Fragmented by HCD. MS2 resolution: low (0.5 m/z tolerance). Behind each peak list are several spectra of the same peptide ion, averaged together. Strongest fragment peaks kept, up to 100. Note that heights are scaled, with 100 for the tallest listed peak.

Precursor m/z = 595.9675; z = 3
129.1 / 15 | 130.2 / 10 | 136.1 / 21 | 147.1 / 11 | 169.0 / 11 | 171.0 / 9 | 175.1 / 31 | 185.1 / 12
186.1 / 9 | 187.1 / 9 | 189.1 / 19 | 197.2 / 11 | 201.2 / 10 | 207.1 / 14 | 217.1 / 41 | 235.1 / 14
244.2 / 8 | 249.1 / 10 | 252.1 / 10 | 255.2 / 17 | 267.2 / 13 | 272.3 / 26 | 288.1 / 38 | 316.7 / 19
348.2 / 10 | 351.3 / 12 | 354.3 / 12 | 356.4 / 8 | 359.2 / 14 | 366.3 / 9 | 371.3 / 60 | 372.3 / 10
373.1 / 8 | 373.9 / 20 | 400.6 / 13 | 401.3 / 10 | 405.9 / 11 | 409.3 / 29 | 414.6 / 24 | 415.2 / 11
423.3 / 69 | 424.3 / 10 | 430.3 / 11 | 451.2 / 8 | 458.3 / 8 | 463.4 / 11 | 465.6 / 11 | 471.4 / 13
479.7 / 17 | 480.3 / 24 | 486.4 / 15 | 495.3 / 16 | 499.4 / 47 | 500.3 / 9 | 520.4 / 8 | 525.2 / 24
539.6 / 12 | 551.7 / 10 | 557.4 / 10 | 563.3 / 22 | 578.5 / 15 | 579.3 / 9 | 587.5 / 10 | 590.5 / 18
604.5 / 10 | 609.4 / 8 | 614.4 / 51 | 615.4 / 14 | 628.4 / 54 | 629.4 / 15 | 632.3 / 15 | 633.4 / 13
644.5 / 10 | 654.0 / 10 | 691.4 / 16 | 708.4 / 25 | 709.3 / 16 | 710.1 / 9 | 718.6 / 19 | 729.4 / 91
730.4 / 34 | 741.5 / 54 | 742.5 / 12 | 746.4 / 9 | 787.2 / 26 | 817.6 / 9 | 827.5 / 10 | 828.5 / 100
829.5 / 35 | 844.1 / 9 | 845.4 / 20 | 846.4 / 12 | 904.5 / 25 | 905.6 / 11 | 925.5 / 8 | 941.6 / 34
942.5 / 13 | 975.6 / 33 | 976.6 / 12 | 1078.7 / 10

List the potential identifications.
- VNHEVEHLVDQDVPR | 0.99

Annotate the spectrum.
175.1 = y1, 272.3 = y2, 371.3 = y3, 486.4 = y4, 614.4 = y5, 729.4 = y6, 828.5 = y7, 941.6 = y8, 1078.7 = y9, 604.5 = y10(2+), 654.0 = y11(2+), 718.6 = y12(2+), 787.2 = y13(2+), 844.1 = y14(2+), 351.3 = b3, 480.3 = b4, 845.4 = b7, 423.3 = b7(2+), 197.2 = b2-NH3, 691.4 = b6-NH3, 827.5 = b7-H2O, 708.4 = b6 or b12(2+), 372.3 = y3 iso1, 615.4 = y5 iso1, 730.4 = y6 iso1, 829.5 = y7 iso1, 846.4 = b7 iso1, 942.5 = y8 iso1

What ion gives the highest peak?
The ion observed at m/z 828.5 is y7. It represents the last 7 residues (VDQDVPR), charge 1+.

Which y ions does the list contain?
y1, y2, y3, y4, y5, y6, y7, y8, y9, y10, y11, y12, y13 and y14.

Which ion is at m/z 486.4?
m/z 486.4 is due to y4, that is, the last 4 residues (DVPR), charge 1+.

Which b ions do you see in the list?
b3, b4 and b7.